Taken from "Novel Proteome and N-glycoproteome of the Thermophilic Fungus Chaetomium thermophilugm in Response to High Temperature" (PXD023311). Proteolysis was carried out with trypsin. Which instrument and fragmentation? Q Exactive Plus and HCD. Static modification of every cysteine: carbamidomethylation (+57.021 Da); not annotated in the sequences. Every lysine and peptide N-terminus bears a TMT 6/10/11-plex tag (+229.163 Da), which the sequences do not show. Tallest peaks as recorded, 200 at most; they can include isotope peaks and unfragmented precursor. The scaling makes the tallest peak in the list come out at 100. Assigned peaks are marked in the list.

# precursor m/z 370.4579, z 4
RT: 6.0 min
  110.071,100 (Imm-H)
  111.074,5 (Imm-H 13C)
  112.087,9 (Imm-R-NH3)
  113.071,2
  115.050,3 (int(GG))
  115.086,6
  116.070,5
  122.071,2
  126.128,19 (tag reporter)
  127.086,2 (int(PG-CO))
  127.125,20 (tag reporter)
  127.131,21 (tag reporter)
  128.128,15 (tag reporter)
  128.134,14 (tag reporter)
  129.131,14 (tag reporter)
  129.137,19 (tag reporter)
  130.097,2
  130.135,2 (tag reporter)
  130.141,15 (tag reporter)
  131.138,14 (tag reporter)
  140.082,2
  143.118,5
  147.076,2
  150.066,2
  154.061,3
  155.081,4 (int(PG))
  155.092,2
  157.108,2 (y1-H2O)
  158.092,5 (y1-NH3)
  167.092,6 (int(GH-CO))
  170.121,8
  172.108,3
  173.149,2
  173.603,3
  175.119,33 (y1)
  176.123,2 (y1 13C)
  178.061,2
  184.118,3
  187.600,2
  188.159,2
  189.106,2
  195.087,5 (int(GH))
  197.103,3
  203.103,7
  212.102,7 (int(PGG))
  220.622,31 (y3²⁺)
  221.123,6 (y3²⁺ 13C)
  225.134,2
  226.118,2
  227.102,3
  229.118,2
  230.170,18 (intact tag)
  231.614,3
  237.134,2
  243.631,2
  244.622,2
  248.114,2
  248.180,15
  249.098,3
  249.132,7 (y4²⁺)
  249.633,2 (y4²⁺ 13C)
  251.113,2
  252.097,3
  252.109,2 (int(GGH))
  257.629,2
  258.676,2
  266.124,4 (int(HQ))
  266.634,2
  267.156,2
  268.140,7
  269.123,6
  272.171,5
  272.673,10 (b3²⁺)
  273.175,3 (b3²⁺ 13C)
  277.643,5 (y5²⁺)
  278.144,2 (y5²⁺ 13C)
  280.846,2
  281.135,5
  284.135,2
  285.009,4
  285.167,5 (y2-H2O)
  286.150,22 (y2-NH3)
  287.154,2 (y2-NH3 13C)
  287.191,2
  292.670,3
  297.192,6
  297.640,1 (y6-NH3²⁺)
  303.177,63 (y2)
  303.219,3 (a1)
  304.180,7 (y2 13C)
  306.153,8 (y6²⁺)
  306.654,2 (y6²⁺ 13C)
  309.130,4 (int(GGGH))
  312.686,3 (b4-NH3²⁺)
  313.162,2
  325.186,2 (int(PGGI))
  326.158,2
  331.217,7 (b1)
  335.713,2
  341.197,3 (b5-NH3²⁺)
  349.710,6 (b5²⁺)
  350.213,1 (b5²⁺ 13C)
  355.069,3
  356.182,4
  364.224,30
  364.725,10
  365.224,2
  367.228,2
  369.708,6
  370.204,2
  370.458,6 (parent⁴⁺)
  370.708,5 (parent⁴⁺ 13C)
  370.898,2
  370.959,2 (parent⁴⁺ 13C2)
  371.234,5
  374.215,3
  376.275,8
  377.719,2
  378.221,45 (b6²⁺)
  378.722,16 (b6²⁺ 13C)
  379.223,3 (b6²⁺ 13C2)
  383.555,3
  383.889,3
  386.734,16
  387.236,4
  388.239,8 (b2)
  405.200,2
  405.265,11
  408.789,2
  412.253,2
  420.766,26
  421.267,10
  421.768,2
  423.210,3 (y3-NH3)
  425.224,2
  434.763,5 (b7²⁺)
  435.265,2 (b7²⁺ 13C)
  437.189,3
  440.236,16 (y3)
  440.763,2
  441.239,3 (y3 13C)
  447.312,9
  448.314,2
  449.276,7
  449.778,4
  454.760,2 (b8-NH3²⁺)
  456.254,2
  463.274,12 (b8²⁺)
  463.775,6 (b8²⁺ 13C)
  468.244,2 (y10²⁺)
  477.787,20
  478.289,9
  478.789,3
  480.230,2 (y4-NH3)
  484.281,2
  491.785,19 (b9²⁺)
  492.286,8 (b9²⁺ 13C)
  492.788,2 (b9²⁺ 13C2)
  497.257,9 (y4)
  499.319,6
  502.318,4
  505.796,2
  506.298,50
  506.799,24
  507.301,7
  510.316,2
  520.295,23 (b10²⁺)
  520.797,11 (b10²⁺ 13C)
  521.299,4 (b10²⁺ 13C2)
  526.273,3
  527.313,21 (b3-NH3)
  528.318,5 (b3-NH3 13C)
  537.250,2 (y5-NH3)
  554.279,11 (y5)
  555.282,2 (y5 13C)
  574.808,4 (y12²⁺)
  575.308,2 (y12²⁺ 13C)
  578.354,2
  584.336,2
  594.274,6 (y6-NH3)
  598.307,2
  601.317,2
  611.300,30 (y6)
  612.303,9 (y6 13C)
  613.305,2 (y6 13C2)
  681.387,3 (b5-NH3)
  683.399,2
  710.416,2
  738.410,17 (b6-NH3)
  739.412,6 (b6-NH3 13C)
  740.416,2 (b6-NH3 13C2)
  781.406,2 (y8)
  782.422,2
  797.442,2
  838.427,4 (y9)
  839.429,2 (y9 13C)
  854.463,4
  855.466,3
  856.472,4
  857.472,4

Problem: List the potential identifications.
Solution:
1. TGRPGGIGGGHQR (firm, 99%)

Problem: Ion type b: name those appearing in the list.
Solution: b1, b2, b3, b5, b6, b7, b8, b9 and b10.

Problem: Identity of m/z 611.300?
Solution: The ion y6 gives the peak at m/z 611.300; it corresponds to the last 6 residues (GGGHQR), charge 1+.